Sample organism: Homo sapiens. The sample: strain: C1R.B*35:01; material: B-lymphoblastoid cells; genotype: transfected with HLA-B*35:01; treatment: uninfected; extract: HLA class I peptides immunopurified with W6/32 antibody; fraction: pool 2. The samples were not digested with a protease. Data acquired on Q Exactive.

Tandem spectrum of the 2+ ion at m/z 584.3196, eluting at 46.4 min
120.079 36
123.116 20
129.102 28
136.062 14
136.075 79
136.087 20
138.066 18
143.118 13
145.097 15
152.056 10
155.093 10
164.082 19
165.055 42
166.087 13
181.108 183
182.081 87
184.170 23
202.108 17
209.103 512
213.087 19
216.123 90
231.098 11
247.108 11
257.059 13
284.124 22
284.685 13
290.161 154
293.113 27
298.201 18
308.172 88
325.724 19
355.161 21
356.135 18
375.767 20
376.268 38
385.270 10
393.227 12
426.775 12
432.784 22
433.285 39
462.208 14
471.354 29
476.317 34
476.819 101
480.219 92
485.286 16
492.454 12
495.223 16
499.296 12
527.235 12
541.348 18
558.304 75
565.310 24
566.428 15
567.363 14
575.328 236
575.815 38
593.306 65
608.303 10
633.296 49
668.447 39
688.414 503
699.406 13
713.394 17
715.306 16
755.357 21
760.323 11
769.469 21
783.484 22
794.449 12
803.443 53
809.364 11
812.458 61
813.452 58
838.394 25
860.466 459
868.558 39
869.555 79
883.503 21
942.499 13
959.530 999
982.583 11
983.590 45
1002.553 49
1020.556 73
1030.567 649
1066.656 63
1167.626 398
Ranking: {"HAVGDIPGVRF": "confident"}
Molecular formula: C53H82N16O14; Theoretical neutral mass: 1166.6196 Da; Share of listed intensity explained: 71%; Taxon: Homo sapiens; Precursor neutral mass: 1166.625 Da; Stretches of unproven order: P7-R10
Fragment annotation: 959.53 -> y9 | 1030.57 -> y10 | 209.10 -> b2 | 688.41 -> y6 | 860.47 -> y8 | 1167.63 -> prec | 575.33 -> y5 | 181.11 -> a2 | 290.16 -> b3-H2O | 480.22 -> b5 | 308.17 -> b3 | 558.30 -> y5-NH3 | 593.31 -> b6 | 803.44 -> y7 | 1002.55 -> b10 | 120.08 -> imm. F | 565.31 -> a6 | 462.21 -> b5-H2O | 166.09 -> y1 | 942.50 -> y9-NH3